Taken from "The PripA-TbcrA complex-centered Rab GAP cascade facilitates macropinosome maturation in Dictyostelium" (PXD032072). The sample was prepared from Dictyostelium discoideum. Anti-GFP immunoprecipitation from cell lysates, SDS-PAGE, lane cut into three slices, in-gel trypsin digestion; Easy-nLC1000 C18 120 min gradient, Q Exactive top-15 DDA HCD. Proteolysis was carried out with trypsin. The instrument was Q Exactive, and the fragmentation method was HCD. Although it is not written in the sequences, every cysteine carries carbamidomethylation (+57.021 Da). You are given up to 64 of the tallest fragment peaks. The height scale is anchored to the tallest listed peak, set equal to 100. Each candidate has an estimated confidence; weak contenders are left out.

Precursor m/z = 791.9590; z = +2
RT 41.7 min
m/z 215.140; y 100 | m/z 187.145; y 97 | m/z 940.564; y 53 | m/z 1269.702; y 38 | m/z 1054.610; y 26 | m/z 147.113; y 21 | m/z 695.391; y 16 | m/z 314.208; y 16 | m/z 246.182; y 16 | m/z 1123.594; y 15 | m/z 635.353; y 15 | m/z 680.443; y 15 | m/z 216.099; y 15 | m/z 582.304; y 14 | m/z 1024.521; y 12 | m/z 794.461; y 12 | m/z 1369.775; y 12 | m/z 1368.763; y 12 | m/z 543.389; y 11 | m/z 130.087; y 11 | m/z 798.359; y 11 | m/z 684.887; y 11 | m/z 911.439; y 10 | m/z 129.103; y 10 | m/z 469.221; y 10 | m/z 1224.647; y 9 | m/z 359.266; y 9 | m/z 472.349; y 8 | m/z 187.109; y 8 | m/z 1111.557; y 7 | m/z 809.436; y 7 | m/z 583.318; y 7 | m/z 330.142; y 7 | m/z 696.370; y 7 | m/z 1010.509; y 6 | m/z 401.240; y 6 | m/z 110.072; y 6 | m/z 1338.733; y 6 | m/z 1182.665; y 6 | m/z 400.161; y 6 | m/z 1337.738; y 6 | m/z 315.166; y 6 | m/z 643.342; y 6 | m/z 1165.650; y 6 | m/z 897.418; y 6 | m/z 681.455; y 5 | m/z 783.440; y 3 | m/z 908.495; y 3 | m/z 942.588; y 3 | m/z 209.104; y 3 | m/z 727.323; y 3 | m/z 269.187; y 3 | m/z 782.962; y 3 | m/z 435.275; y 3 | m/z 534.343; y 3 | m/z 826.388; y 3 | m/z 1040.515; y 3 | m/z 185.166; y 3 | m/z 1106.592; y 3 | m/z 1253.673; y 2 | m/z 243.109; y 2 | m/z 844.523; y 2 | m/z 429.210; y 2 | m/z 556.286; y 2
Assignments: y1 147.11 | y2 246.18 | y3 359.27 | y4 472.35 | y5 543.39 | y6 680.44 | y8 940.56 | y9 1054.61 | y10 1182.67 | y11 1269.70 | y11²⁺ 635.35 | y12 1368.76 | y12²⁺ 684.89 | b2 215.14 | b3 314.21 | b4 401.24 | b6 643.34 | b9 1040.52 | b10 1111.56 | b10²⁺ 556.29 | b11 1224.65 | y1-H2O 129.10 | y1-NH3 130.09 | y10-NH3 1165.65 | y10-NH3²⁺ 583.32 | a2 187.15 | parent-NH3²⁺ 783.44 | int(VS) 187.11 | int(HA) 209.10 | int(SQ) 216.10 | int(QN) 243.11 | int(VSQ) 315.17 | int(SQN) 330.14 | int(VSQN) 429.21 | int(HALL) 435.28 | int(PYHA) 469.22 | int(PYHAL) 582.30 | int(PYHALL) 695.39 | imm. H 110.07 | y12 M+1 1369.78
Ranking:
- TLVSQNPYHALLVK (prob. 0.99)
Chemical formula: C73H119N19O20; Theoretical neutral mass: 1581.8879 Da; Matched intensity: 82%; Bond coverage: 11 of 13; Protein: Large ribosomal subunit protein eL18 (rpl18, Q54VZ4); Position in protein: 17-30